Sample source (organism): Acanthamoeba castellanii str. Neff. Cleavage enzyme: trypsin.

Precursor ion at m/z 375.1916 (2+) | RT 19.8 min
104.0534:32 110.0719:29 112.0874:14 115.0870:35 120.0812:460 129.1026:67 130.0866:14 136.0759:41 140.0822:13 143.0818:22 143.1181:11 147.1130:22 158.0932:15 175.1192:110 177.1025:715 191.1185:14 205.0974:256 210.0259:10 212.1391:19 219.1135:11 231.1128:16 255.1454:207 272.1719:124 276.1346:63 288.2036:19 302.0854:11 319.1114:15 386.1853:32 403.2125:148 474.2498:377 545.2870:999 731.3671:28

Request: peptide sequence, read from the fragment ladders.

Since the precursor at m/z 375.1916 has charge 2+, its neutral mass is 748.369 Da.

y ladder from the C-terminus, baseline water + proton = 19.018:
y1 175.1192: +156.1014 = R
y2 272.1719: +97.0527 = P
y3 403.2125: +131.0406 = M
y4 474.2498: +71.0373 = A
y5 545.2870: +71.0372 = A
Spacing between the final y ion and MH+: 204.09 = a gap, perhaps F + G

b ions in order from the N-terminus, measured from a proton (1.007):
b2 205.0974: +204.0901 = a gap, perhaps F + G
b3 276.1346: +71.0372 = A

These steps get as far as [204.0901]AAMPR, leaving the gaps open.

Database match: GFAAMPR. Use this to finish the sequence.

GF accounts for the 204.0901 gap (calc. 204.090).
The peptide's calculated mass is 748.369 Da.

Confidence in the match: 0.99
Peak annotations:
ion	m/z
y1 +R	175.12
y2 +P	272.17
y3 +M	403.21
y4 +A	474.25
y5 +A	545.29
b2 +GF	205.10
b3 +A	276.13
y1-NH3	158.09
y2-NH3	255.15
y3-NH3	386.19
a2	177.10
AA-CO internal	115.09
AA internal	143.08
FA-CO internal	191.12
FA internal	219.11
imm(M)	104.05
imm(R-NH3)	112.09
imm(F)	120.08